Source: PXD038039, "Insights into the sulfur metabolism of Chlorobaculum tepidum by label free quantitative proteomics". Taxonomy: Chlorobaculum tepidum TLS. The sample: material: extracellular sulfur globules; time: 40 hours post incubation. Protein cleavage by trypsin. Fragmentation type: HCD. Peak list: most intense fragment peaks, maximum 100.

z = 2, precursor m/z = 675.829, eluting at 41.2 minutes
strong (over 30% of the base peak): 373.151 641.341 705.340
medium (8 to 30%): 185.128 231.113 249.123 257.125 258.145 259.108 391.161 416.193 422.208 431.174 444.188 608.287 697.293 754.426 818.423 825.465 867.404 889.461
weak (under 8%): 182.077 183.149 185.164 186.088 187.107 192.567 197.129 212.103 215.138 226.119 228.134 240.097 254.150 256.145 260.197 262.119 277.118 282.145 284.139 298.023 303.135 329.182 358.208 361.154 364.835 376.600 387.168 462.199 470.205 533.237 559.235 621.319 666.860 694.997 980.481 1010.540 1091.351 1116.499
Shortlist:
1) EFNAALPWM[Oxidation]QK - high
Modified residues: oxidation on M9
Molecular formula: C62H91N15O17S
Theoretical neutral mass: 1349.6438 Da
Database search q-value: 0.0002
Source protein: TPR domain protein (CT1837, Q8KBF0)
Position in protein: 61-71
Organism: Chlorobaculum tepidum
Annotation:
m/z 422.208: y3
m/z 608.287: y4
m/z 705.340: y5
m/z 818.423: y6
m/z 889.461: y7
m/z 277.118: b2
m/z 391.161: b3
m/z 462.199: b4
m/z 533.237: b5
m/z 258.145: y2-NH3
m/z 358.208: y3-CH4SO
m/z 641.341: y5-CH4SO
m/z 754.426: y6-CH4SO
m/z 825.465: y7-CH4SO
m/z 1010.540: y9-CH4SO
m/z 259.108: b2-H2O
m/z 373.151: b3-H2O
m/z 444.188: b4-H2O
m/z 249.123: a2
m/z 185.128: int(AL)
m/z 186.088: int(NA)
m/z 256.145: int(PW-CO)
m/z 257.125: int(NAA)
m/z 262.119: int(FN)
m/z 284.139: int(PW)
m/z 431.174: int(PWM[Oxidation])
m/z 559.235: int(PWM[Oxidation]Q)